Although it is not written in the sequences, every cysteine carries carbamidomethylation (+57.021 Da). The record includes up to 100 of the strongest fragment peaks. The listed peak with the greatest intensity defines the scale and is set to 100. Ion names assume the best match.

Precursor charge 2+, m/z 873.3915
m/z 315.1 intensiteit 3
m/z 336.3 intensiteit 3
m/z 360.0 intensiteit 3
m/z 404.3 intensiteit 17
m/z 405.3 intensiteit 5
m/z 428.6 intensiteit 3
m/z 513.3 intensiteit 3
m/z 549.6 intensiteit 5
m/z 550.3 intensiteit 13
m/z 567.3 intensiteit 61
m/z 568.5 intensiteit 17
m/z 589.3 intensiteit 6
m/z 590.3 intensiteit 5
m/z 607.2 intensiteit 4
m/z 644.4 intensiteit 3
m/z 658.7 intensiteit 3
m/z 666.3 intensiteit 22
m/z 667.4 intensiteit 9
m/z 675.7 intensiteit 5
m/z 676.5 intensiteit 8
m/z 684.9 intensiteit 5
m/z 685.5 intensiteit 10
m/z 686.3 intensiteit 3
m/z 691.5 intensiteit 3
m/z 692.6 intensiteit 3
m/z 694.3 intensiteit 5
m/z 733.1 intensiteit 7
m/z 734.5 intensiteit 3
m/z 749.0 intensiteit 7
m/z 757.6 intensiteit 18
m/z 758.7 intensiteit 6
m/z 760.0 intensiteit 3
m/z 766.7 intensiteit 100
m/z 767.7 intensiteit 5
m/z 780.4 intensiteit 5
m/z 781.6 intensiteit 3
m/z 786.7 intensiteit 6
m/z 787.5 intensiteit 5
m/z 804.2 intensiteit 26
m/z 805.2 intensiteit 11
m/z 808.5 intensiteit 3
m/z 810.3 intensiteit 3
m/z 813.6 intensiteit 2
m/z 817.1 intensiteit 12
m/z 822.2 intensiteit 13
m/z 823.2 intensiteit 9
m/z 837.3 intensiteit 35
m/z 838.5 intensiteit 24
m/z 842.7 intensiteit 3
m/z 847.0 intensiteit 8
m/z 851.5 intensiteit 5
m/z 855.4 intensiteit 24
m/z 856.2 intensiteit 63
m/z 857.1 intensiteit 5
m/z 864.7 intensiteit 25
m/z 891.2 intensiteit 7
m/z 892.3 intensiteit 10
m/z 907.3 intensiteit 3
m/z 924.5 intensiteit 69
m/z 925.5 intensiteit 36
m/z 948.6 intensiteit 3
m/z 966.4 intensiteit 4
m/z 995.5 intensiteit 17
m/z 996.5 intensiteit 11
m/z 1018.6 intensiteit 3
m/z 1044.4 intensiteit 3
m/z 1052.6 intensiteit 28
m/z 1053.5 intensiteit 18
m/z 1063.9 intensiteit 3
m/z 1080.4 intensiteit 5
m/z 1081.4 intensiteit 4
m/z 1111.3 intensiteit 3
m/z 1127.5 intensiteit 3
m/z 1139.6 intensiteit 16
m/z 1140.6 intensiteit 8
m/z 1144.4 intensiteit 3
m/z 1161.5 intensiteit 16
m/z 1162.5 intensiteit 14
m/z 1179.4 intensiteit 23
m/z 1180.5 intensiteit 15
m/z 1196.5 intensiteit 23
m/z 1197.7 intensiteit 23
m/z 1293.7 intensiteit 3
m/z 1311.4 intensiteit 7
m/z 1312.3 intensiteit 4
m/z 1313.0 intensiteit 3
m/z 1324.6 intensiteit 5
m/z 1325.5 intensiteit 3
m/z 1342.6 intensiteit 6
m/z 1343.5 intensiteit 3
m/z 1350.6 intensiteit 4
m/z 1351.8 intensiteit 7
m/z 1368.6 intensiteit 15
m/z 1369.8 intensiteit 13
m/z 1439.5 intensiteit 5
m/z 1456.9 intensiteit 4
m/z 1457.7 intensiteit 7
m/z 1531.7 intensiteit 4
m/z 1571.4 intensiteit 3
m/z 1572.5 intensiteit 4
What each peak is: 404.3 (y3) | 405.3 (y3 M+1) | 550.3 (b5) | 567.3 (y4) | 568.5 (y4 M+1) | 589.3 (b6-H2O) | 607.2 (b6) | 666.3 (y5) | 667.4 (y5 M+1) | 684.9 (y14++) | 694.3 (b7) | 766.7 (y15++) | 780.4 (y6) | 781.6 (y6 M+1) | 817.1 (y16++) | 837.3 (y7) | 838.5 (y7 M+1) | 864.7 (precursor-H2O++) | 924.5 (y8) | 925.5 (y8 M+1) | 966.4 (b11) | 995.5 (y9) | 996.5 (y9 M+1) | 1052.6 (y10) | 1053.5 (y10 M+1) | 1139.6 (y11) | 1140.6 (y11 M+1) | 1161.5 (b13-H2O) | 1162.5 (b13-H2O M+1) | 1196.5 (y12) | 1324.6 (b14-H2O) | 1325.5 (b14-H2O M+1) | 1342.6 (b14) | 1343.5 (b14 M+1) | 1350.6 (y14-H2O) | 1368.6 (y14) | 1369.8 (y14 M+1) | 1531.7 (y15)
Candidates:
#1 ITYGDGSGASGNVYNDR | 99%
Error: +1.8 ppm
Backbone bonds with an ion: 13 of 16
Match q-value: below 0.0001

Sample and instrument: This one is from Verticillium longisporum. Experimental condition: strain: Vl43; material: culture supernatant (exoproteome); medium: simulated xylem medium; time: 4 days in test medium after 4 days pre-culture. The sample was digested using trypsin. Instrument = LTQ Orbitrap Velos; fragmentation = CID. Fragments were measured at unit resolution, so match them within 0.5 m/z.